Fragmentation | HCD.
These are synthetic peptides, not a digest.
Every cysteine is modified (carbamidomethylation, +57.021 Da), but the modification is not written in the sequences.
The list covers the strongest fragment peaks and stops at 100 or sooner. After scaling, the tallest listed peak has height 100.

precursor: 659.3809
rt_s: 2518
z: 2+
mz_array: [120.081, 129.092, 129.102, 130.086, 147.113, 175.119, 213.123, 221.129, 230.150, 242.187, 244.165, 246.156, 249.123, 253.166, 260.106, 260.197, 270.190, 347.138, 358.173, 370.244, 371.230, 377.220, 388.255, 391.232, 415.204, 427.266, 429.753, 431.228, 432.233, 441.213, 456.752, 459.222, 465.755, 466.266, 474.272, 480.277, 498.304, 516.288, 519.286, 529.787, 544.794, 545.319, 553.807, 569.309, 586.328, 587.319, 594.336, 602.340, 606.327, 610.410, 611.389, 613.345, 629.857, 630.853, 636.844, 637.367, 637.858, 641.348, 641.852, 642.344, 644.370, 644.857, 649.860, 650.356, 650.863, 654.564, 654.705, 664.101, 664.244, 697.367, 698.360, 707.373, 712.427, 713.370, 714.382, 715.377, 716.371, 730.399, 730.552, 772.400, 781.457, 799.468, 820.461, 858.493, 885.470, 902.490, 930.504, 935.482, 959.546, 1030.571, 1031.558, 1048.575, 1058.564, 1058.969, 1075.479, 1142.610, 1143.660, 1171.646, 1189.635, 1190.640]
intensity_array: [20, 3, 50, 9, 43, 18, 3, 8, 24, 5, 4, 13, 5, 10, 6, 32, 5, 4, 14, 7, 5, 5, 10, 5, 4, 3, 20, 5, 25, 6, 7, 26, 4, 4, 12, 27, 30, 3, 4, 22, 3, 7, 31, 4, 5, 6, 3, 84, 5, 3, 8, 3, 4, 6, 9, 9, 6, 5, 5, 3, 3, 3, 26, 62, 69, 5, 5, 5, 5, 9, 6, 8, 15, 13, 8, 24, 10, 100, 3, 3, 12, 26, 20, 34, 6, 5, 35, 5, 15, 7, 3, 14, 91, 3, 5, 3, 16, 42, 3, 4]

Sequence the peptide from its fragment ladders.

The neutral mass calculated from the precursor m/z 659.3809 and charge 2+ is 1316.747 Da.

y series, read from the C-terminus, starting from water plus a proton (19.018):
y1 147.113: +128.095 = K
y2 260.197: +113.084 = L/I
y3 388.255: +128.058 = Q
y4 519.286: +131.031 = M
y5 606.327: +87.041 = S
y6 707.373: +101.046 = T
y7 820.461: +113.088 = L/I
y8 935.482: +115.021 = D
y9 1048.575: +113.093 = L/I
From the final y ion to the full peptide (MH+): 269.18 = tentatively L/I + R, order unknown

Starting from a proton (1.007), the b series reads from the N-terminus:
b2 270.190: +269.183 = tentatively L/I + R, order unknown
b4 498.304: +228.114 = tentatively D + L/I, or E + V, order unknown
b5 611.389: +113.085 = L/I
b6 712.427: +101.038 = T
b7 799.468: +87.041 = S
b8 930.504: +131.036 = M
b9 1058.564: +128.060 = Q
b10 1171.646: +113.082 = L/I
From the end of the b ladder to the whole peptide (MH+, less water): 128.10 = K

From these steps alone: <269.183>LDLTSMQLK. L is written for L/I.

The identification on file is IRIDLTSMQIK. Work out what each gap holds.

Gap 269.183 -> IR (269.185)
Calculated mass 1316.749 Da; observed 1316.747 Da.

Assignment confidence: 99%
Fragment assignments: 129.102 [y1-H2O], 130.086 [y1-NH3], 147.113 [y1], 242.187 [y2-H2O], 253.166 [b2-NH3], 260.197 [y2], 270.190 [b2], 347.138 [int. SMQ], 370.244 [y3-H2O], 371.230 [y3-NH3], 388.255 [y3], 391.232 [b7-H2O(2+)], 456.752 [b8-H2O(2+)], 465.755 [b8(2+)], 498.304 [b4], 519.286 [y4], 529.787 [b9(2+)], 586.328 [b10(2+)], 594.336 [y10-NH3(2+)], 606.327 [y5], 611.389 [b5], 650.863 [parent-NH3(2+)], 707.373 [y6], 712.427 [b6], 781.457 [b7-H2O], 799.468 [b7], 820.461 [y7], 930.504 [b8], 935.482 [y8], 1030.571 [y9-H2O], 1031.558 [y9-NH3], 1048.575 [y9], 1058.564 [b9], 1143.660 [a10], 1171.646 [b10]